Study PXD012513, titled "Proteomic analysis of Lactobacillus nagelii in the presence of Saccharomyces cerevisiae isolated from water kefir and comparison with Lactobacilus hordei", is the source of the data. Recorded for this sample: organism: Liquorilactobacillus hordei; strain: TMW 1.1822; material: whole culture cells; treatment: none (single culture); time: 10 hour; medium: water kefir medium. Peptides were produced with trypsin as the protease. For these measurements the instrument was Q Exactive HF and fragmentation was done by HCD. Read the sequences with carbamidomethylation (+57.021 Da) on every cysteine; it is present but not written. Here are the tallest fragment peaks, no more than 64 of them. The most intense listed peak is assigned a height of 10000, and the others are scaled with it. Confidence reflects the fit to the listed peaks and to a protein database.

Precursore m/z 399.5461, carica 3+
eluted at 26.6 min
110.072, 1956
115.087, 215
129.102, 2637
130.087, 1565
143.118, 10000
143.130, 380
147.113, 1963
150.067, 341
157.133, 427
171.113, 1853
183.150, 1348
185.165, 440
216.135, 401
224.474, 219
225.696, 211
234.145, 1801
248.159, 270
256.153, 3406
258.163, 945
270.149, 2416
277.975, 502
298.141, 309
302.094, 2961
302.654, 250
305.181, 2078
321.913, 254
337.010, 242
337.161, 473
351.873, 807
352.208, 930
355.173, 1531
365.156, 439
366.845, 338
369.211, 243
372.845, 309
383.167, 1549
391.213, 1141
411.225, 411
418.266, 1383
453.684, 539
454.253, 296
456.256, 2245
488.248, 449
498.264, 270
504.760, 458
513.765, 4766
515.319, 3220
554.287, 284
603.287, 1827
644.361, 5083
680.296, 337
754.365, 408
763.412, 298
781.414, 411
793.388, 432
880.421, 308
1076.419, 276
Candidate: AVGSTHPEALSK (secure)
Elemental formula: C51H85N15O18
Calculated monoisotopic mass: 1195.6197 Da
Precursor mass error: -2.7 ppm
Explained intensity: 54%
Bonds covered: 6 of 11
From protein: Phosphoglucosamine mutase (glmM, A0A3Q8CT85)
Residues: 217-228
Neutral mass: 1195.616 Da
Residues the ladder does not order: A1-V2, G3-T5, P7-E8, A9-L10
Fragment matches:
- H immonium, 110.072
- y1-18, 129.102
- y1-17, 130.087
- a2, 143.118
- y1, 147.113
- b2, 171.113
- y2-18, 216.135
- y2, 234.145
- int PEA, 298.141
- int GSTH, 383.167
- y7(2+), 391.213
- int PEAL, 411.225
- y4, 418.266
- y10-18(2+), 504.760
- y10(2+), 513.765
- y6, 644.361
- y7-18, 763.412
- y7, 781.414